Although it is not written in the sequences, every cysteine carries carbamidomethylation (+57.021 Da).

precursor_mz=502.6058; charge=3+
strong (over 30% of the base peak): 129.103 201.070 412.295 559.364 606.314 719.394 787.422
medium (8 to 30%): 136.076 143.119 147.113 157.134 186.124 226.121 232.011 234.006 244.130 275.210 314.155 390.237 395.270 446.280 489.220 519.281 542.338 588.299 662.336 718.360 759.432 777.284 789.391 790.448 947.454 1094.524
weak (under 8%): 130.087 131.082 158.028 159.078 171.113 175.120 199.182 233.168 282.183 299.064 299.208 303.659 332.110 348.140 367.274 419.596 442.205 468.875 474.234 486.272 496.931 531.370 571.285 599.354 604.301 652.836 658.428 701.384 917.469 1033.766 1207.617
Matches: unidentified
Neutral mass: 1504.796 Da

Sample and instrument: Sample: Homo sapiens. Recorded for this sample: strain: Huh7.5; material: hepatoma cells; treatment: transfected with eYFP-ATZ; extract: GFP-Trap pull-down of eYFP-ATZ. Digestion: trypsin. Dissociation method: HCD.